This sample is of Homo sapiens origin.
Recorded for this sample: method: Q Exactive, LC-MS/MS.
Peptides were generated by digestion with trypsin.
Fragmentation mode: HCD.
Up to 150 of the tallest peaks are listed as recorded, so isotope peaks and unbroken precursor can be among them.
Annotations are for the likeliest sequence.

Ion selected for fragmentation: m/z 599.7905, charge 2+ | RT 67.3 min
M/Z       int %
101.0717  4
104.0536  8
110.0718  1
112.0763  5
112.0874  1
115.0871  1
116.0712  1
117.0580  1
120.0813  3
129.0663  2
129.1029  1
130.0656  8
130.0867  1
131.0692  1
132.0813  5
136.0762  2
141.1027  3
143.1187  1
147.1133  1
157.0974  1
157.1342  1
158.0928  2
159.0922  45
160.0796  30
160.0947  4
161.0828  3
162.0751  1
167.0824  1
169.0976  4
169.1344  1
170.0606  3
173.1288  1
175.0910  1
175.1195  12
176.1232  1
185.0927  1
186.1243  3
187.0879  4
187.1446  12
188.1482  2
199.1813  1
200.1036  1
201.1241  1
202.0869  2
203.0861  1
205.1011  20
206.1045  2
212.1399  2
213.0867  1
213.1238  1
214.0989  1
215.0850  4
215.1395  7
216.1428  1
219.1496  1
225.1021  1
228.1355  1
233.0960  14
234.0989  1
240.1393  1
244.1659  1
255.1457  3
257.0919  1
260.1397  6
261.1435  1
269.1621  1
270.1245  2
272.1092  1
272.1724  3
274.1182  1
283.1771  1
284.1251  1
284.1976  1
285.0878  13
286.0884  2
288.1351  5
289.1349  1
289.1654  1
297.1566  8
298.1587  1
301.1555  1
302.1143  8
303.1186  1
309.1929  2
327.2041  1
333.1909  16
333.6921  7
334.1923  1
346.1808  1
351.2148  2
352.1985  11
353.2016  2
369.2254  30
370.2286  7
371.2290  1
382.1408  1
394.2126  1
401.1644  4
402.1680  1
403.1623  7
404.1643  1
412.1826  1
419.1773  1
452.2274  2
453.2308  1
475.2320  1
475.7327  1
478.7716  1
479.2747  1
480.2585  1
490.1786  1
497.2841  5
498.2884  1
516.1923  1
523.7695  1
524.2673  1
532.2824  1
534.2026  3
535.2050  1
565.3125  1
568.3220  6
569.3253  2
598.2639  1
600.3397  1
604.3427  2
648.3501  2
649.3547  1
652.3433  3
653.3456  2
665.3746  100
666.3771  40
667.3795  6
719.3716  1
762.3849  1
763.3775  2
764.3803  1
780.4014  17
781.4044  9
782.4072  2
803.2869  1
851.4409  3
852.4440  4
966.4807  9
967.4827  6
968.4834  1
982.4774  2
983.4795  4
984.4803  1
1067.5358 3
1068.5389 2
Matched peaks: 665.3746 (y6), 159.0922 (imm W), 666.3771 (y6 13C), 369.2254 (y3), 205.1011 (a2), 780.4014 (y7), 333.1909 (y6(2+)), 233.0960 (b2), 175.1195 (y1), 352.1985 (y3-NH3), 966.4807 (y8), 781.4044 (y7 13C), 104.0536 (imm M), 302.1143 (internal WD), 297.1566 (internal PAQ), 403.1623 (internal TWD), 333.6921 (y6(2+) 13C), 370.2286 (y3 13C), 568.3220 (y5), 667.3795 (y6 13C2), 967.4827 (y8 13C), 260.1397 (internal TW-CO), 497.2841 (y4), 288.1351 (internal TW), 169.0976 (internal PA), 160.0947 (imm W 13C), 401.1644 (b3-H2O), 101.0717 (imm Q), 215.0850 (b2-H2O), 141.1027 (internal PA-CO), 255.1457 (y2-NH3), 272.1724 (y2), 1067.5358 (y9), 534.2026 (b4), 351.2148 (y3-H2O), 270.1245 (internal TW-H2O), 569.3253 (y5 13C), 648.3501 (y6-NH3), 353.2016 (y3-NH3 13C), 206.1045 (a2 13C), 763.3775 (y7-NH3), 1068.5389 (y9 13C), 782.4072 (y7 13C2), 158.0928 (y1-NH3), 516.1923 (b4-H2O), 234.0989 (b2 13C), 303.1186 (internal WD 13C), 404.1643 (internal TWD 13C), 968.4834 (y8 13C2), 480.2585 (y4-NH3), 498.2884 (y4 13C), 475.2320 (y8-NH3(2+)), 334.1923 (y6(2+) 13C2), 284.1251 (internal DPA), 764.3803 (y7-NH3 13C), 412.1826 (internal DPAQ), 402.1680 (b3-H2O 13C), 200.1036 (internal AQ), 649.3547 (y6-NH3 13C), 298.1587 (internal PAQ 13C), 112.0874 (imm R-NH3), 475.7327 (y8-NH3(2+) 13C), 394.2126 (internal PAQP), 176.1232 (y1 13C), 479.2747 (y4-H2O), 261.1435 (internal TW-CO 13C), 274.1182 (internal WD-CO), 185.0927 (internal DP-CO), 535.2050 (b4 13C), 762.3849 (y7-H2O), 419.1773 (b3), 213.0867 (internal DP), 371.2290 (y3 13C2)
Plausible peptides: {"MTWDPAQPPR": "near certain, 99%"}
Mods: none
Theoretical neutral mass: 1197.5601 Da
Precursor error: +5.3 ppm
Matched intensity: 73%
Backbone bonds with an ion: 9 of 9
Precursor neutral mass: 1197.566 Da